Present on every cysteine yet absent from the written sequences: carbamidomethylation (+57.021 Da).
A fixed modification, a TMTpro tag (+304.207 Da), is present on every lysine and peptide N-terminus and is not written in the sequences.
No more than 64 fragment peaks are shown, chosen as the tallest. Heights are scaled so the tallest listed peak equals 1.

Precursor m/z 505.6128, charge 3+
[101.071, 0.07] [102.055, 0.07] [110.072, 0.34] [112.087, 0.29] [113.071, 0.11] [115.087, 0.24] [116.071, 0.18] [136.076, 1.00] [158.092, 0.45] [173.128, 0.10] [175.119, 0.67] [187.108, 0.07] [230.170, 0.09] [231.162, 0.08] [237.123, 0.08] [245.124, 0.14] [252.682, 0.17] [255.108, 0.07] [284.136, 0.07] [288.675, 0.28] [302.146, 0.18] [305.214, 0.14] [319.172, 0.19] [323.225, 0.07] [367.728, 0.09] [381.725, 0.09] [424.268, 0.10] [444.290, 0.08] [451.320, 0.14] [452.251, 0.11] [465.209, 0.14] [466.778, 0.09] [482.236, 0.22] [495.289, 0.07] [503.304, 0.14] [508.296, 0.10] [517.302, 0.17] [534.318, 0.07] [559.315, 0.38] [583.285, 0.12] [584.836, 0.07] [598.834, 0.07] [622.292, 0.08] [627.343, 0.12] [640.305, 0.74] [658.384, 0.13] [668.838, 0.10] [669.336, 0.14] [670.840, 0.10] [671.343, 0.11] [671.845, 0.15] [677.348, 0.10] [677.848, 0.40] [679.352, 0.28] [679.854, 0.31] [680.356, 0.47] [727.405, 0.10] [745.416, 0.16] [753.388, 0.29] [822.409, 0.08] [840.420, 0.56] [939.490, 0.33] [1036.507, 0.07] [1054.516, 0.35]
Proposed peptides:
  RDVSLGTYGSR: 0.99
Molecular formula: C58[13C]7H108N18[15N]2O21; Theoretical neutral mass: 1513.8173 Da; Backbone bonds with an ion: 10 of 10; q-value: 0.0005; Source protein: 182 kDa tankyrase-1-binding protein (TNKS1BP1, Q9C0C2); Organism: Homo sapiens; Order not shown by the fragments: none
Explained peaks:
136.076 → imm Y
640.305 → y6
175.119 → y1
840.420 → y8
158.092 → y1-NH3
559.315 → b2-NH3
1054.516 → y10
939.490 → y9
112.087 → imm R-NH3
753.388 → y7
288.675 → b2^2
482.236 → y4
319.172 → y3
302.146 → y3-NH3
517.302 → b7^2
745.416 → b4-NH3
305.214 → whole tag
245.124 → y2-NH3
465.209 → y4-NH3
658.384 → b3-NH3
583.285 → y5
627.343 → b9^2
508.296 → b7-H2O^2
466.778 → b6^2
381.725 → b4^2
622.292 → y6-H2O
822.409 → y8-H2O
231.162 → b1^2
1036.507 → y10-H2O
187.108 → int VS
598.834 → b8^2

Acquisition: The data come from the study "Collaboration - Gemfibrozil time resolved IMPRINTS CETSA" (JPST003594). Organism of origin: Homo sapiens. Protein cleavage by trypsin. Precursors were fragmented using HCD; instrument: Q Exactive.